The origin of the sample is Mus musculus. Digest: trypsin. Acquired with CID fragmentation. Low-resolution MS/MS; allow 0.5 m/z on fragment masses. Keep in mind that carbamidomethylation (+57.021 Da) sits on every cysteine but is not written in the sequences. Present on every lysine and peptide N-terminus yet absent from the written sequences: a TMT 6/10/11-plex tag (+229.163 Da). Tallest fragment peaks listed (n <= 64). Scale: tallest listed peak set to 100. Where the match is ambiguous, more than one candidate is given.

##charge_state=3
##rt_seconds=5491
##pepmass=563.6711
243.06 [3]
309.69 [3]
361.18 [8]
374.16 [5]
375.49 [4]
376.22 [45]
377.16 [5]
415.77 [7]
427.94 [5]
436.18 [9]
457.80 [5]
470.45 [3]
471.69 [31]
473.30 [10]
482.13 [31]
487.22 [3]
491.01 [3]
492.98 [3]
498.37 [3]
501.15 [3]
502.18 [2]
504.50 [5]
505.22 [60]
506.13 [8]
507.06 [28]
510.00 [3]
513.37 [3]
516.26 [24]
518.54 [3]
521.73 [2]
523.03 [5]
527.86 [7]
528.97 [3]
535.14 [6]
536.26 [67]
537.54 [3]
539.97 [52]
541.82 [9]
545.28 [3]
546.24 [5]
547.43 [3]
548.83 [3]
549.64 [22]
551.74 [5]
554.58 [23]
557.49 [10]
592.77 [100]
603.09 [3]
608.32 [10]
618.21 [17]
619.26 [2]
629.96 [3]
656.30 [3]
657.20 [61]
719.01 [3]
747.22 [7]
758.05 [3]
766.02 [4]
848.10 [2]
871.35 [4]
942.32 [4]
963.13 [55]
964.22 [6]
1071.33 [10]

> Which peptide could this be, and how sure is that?
WLTQIAELEK (very high, 99%)

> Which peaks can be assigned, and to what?
592.77 = b8++ | 536.26 = b7++ | 657.20 = b9++ | 505.22 = y2 | 376.22 = y1 | 471.69 = b6++ | 618.21 = y3 | 1071.33 = b7 | 557.49 = parent-H2O+++ | 436.18 = b5++ | 506.13 = y2 isotope | 747.22 = y4 | 377.16 = y1 isotope | 942.32 = b6 | 871.35 = b5 | 487.22 = y2-H2O | 501.15 = a2 | 619.26 = y3 isotope